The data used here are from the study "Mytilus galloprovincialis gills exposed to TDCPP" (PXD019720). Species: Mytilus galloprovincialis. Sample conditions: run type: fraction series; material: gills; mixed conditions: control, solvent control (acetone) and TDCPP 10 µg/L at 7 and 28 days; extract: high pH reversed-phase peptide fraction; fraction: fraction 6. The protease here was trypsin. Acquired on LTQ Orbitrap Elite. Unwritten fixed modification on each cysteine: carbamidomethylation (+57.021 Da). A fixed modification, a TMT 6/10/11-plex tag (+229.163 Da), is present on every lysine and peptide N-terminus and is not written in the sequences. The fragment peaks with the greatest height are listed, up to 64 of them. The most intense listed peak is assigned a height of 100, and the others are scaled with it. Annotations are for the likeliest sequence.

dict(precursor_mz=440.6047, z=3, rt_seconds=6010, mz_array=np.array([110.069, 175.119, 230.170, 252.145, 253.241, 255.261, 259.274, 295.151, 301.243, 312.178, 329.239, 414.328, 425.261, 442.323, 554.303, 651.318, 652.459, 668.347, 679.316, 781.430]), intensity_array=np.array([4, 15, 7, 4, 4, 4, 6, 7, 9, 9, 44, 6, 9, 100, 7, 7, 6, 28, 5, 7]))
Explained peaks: 175.119: y1 +R, 312.178: y2 +H, 425.261: y3 +L, 554.303: y4 +E, 668.347: y5 +N, 781.430: y6 +L, 329.239: b1 +V, 442.323: b2 +I, 652.459: b4 +PL, 295.151: y2-NH3, 651.318: y5-NH3, 301.243: a1, 414.328: a2, 110.069: Imm-H, 230.170: intact tag
Best hit: VIPLNELHR, secure
Formula: C57[13C]4H103N16[15N]O15
Share of listed intensity explained: 92%
Bond coverage: 8 of 8
Species: Mytilus galloprovincialis
Residues whose order the peaks leave open: none